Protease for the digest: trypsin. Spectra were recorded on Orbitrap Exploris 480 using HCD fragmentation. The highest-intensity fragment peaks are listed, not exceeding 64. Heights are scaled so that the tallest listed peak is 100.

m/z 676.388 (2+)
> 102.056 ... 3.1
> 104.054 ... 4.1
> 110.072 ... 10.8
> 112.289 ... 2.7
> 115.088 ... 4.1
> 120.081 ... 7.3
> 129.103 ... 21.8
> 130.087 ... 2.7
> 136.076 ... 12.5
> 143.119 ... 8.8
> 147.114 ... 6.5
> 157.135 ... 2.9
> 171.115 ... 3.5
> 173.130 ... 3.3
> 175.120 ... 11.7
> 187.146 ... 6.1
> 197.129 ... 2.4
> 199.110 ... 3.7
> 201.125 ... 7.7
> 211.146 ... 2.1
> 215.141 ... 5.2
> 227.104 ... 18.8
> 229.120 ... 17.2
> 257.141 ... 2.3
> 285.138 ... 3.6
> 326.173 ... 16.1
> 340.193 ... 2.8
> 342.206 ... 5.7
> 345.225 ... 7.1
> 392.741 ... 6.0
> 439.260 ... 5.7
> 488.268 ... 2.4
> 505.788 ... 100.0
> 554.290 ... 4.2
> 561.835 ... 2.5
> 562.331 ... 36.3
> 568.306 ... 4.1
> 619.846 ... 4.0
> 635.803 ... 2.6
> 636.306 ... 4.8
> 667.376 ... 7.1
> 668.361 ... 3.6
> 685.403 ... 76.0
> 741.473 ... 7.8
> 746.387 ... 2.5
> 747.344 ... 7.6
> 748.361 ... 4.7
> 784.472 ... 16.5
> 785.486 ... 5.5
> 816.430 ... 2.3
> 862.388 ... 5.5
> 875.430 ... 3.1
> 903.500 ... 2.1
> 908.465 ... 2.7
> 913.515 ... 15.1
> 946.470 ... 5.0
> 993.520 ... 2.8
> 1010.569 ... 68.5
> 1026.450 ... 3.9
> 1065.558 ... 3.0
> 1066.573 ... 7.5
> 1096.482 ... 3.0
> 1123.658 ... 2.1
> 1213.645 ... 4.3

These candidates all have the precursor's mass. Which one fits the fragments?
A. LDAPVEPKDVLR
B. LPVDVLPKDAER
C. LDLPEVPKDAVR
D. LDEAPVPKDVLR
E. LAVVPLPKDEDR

Best fit: C
Matches (b and y ions) = 5 for A, 3 for B, 16 for C, 5 for D and 2 for E.

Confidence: almost certain, 99%
Assigned peaks: 505.79 = y(9)^2+ | 685.40 = y(6) | 1010.57 = y(9) | 562.33 = y(10)^2+ | 227.10 = internal PE | 229.12 = b(2) | 784.47 = y(7) | 326.17 = internal DLP | 913.52 = y(8) | 175.12 = y(1) | 143.12 = internal AV-CO | 201.13 = a(2) | 667.38 = b(6) | 345.23 = y(3) | 392.74 = y(7)^2+ | 439.26 = b(4) | 342.21 = b(3) | 568.31 = b(5) | 619.85 = y(11)^2+ | 199.11 = internal PE-CO | 171.12 = internal AV | 102.06 = immonium E | 197.13 = internal VP | 1123.66 = y(10) | 211.15 = internal LP